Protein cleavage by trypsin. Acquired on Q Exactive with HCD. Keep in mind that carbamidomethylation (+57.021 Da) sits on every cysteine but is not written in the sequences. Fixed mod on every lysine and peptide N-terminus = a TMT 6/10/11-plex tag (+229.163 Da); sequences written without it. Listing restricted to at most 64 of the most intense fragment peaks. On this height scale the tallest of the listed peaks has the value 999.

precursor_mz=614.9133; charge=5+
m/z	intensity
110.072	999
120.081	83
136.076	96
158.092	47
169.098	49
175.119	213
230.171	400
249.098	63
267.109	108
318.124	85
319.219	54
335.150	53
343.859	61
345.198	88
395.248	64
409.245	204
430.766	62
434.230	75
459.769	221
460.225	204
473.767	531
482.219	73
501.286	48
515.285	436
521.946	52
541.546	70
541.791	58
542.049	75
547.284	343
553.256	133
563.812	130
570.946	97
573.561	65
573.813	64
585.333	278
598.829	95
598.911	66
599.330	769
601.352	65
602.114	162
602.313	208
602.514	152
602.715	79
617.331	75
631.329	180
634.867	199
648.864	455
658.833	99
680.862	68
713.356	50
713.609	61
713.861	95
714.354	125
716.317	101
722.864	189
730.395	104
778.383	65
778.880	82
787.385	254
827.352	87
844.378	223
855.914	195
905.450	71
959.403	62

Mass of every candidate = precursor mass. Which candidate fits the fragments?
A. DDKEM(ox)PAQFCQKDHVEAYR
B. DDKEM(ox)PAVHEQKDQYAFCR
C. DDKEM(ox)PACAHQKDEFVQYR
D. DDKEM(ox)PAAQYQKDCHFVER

It is B, DDKEM(ox)PAVHEQKDQYAFCR. b and y ion matches: 8 for A, 20 for B, 8 for C and 8 for D.

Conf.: 0.99
Annotated peaks: H immonium at 110.07, F immonium at 120.08, Y immonium at 136.08, y1-NH3 at 158.09, int PA at 169.10, y1 at 175.12, tag ion at 230.17, int HE-H2O at 249.10, int HE at 267.11, y2-NH3 at 318.12, y2 at 335.15, b1 at 345.20, b3(2+) at 409.25, b2 at 460.23, b4(2+) at 473.77, y3 at 482.22, b5(2+) at 547.28, y4 at 553.26, y11(3+) at 570.95, int QKD at 601.35, precursor-CH4SO(5+) at 602.11, precursor-CH4SO(5+) M+1 at 602.31, precursor-CH4SO(5+) M+2 at 602.51, precursor-CH4SO(5+) M+3 at 602.72, b7(2+) at 631.33, y8(2+) at 658.83, b8(2+) at 680.86, y9-H2O(2+) at 713.86, y9-NH3(2+) at 714.35, y5 at 716.32, y9(2+) at 722.86, int EQKD at 730.40, y10-H2O(2+) at 778.38, y10-NH3(2+) at 778.88, y10(2+) at 787.39, y6-NH3 at 827.35, y6 at 844.38, y11(2+) at 855.91, y12(2+) at 905.45, y7 at 959.40